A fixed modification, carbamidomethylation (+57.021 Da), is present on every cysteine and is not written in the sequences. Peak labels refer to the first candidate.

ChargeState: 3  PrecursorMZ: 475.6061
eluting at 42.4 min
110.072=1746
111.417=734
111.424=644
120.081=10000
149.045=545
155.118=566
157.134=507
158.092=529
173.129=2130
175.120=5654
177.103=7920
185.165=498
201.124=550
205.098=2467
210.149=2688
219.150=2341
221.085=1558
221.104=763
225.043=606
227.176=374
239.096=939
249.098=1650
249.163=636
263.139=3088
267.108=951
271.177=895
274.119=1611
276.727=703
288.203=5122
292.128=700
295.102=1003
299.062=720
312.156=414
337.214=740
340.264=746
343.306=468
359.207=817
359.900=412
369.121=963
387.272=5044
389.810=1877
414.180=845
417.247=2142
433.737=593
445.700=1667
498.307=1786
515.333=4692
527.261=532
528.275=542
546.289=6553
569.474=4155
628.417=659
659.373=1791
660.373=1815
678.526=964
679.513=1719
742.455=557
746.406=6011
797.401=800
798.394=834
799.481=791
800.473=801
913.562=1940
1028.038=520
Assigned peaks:
m/z 175.120: y1
m/z 288.203: y2
m/z 387.272: y3
m/z 515.333: y4
m/z 628.417: y5
m/z 742.455: y6
m/z 799.481: y7
m/z 797.401: b7
m/z 158.092: y1-NH3
m/z 271.177: y2-NH3
m/z 498.307: y4-NH3
m/z 219.150: a2
m/z 414.180: int. FQ(+0.98)H
m/z 527.261: int. FQ(+0.98)HL
m/z 110.072: imm(H)
m/z 120.081: imm(F)
First choice: VFQ(+0.98)HLGNLQVLR
Posterior probability: 0.60
Competing matches: VFQHLGN(+0.98)LQVLR - 0.35
Positional isomers that this scan does not fully resolve.
Organism: Homo sapiens
Precursor neutral mass: 1423.796 Da

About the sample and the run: Sampled organism(s): Homo sapiens. enzyme=trypsin. Fragmentation technique: HCD.